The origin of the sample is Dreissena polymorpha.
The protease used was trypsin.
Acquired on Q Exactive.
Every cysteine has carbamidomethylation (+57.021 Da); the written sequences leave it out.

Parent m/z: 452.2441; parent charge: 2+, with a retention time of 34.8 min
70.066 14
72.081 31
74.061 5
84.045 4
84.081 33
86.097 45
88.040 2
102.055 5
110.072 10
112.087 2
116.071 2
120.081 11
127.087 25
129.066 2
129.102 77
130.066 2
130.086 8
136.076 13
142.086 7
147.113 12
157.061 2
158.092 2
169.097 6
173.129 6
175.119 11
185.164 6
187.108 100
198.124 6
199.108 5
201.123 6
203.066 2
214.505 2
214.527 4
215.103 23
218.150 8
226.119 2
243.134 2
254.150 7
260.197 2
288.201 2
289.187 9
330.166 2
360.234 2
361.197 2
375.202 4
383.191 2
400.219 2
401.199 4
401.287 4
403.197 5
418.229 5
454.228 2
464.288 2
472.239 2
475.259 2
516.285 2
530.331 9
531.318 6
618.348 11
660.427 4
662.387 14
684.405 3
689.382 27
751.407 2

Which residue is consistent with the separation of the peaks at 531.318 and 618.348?
Gap of 87.030 observed, consistent with residue mass 87.032 for serine (S).

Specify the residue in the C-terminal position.
The residue is lysine (K).

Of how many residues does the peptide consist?
The peptide has 9 residues.

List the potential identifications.
1) DVASLEAAK [99%]

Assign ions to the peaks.
a2 (187.108) | y1-H2O (129.102) | immonium L/I (86.097) | immonium K-NH3 (84.081) | immonium V (72.081) | y7 (689.382) | b2 (215.103) | y1 (147.113) | y6 (618.348) | y3 (289.187) | y2 (218.150) | y1-NH3 (130.086) | y2-NH3 (201.123) | y5 (531.318) | y4 (418.229) | immonium E (102.055) | immonium E-H2O (84.045) | y4-NH3 (401.199) | a1 (88.040) | y4-H2O (400.219) | int LE (243.134) | int SLE (330.166)

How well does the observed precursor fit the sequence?
Using the theoretical m/z of 452.2427, one obtains an error of +3.0 ppm.

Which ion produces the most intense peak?
m/z 187.108 is a2: the first 2 residues (DV), charge 1+, minus CO.

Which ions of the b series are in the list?
b2.

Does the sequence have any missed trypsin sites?
Zero.